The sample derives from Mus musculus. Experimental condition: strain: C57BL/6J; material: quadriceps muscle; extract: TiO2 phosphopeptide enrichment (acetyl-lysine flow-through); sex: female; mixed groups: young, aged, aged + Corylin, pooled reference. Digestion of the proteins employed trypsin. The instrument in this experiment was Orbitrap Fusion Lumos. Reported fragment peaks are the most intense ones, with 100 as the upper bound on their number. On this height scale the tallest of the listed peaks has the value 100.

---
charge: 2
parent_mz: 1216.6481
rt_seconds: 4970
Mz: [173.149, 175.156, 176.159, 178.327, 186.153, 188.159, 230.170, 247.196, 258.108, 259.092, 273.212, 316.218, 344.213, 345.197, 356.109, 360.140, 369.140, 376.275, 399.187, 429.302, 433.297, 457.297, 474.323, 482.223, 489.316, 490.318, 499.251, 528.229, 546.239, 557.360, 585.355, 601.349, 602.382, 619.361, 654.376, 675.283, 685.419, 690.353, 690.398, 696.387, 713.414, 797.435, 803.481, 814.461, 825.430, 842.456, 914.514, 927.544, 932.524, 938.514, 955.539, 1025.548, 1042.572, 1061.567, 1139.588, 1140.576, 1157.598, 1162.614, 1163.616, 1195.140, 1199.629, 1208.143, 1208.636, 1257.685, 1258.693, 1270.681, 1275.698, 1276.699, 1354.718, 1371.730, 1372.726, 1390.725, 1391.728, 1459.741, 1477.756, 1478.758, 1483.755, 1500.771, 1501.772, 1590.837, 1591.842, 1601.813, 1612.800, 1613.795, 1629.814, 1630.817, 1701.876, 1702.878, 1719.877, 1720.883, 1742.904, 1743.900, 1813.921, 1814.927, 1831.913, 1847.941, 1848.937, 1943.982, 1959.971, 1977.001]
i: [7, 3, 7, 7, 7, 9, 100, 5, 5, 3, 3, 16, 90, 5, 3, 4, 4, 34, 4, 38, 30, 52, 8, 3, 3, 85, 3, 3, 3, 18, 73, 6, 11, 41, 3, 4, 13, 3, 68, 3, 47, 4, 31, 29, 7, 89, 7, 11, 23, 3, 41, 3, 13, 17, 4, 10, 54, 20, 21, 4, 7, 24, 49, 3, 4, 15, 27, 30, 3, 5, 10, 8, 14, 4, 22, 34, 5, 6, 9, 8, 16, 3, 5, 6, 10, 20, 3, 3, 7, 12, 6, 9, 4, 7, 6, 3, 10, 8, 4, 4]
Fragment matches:
y1 +K(tmt): 376.28
y2 +G: 433.30
y3 +G: 490.32
y4 +E: 619.36
y5 +A: 690.40
y6 +I: 803.48
y7 +Q(deam): 932.52
y8 +E: 1061.57
y9 +T: 1162.61
y10 +L: 1275.70
y11 +D: 1390.73
y12 +S: 1477.76
y13 +I: 1590.84
y14 +E: 1719.88
y15 +Q: 1847.94
b1 +(tmt)-N: 344.21
b2 +L: 457.30
b3 +Q: 585.36
b4 +Q: 713.41
b5 +E: 842.46
b6 +I: 955.54
b7 +S: 1042.57
b8 +D: 1157.60
b9 +L: 1270.68
b10 +T: 1371.73
b11 +E: 1500.77
b12 +Q(deam): 1629.81
b13 +I: 1742.90
b14 +A: 1813.92
y4-H2O: 601.35
y7-H2O: 914.51
y10-H2O: 1257.69
y11-H2O: 1372.73
y12-H2O: 1459.74
y14-H2O: 1701.88
b4-NH3: 696.39
b5-NH3: 825.43
b6-NH3: 938.51
b7-NH3: 1025.55
b8-H2O: 1139.59
b8-NH3: 1140.58
b11-NH3: 1483.76
b12-NH3: 1612.80
a1: 316.22
a2: 429.30
a3: 557.36
a4: 685.42
a5: 814.46
a6: 927.54
a12: 1601.81
p-NH3(2+): 1208.14
internal-QE: 258.11
internal-EQ(deam): 259.09
internal-TEQ(deam): 360.14
internal-LQQE: 499.25
intact tag: 230.17
y9 13C: 1163.62
p-NH3(2+) 13C: 1208.64
y10-H2O 13C: 1258.69
y10 13C: 1276.70
y11 13C: 1391.73
y12 13C: 1478.76
b11 13C: 1501.77
b12-NH3 13C: 1613.80
b12 13C: 1630.82
y14-H2O 13C: 1702.88
y14 13C: 1720.88
b13 13C: 1743.90
b14 13C: 1814.93
Best candidate: (tmt)-NLQQEISDLTEQ(deam)IAEGGK(tmt), probability 0.99
Modified residues: a TMT 6/10/11-plex tag on the N-terminus, deamidation on Q12 and a TMT 6/10/11-plex tag on K18; Chemical formula: C98[13C]8H176N24[15N]2O38; Monoisotopic mass: 2431.2848 Da; Neutral mass: 2431.282 Da; Residues whose order the peaks leave open: none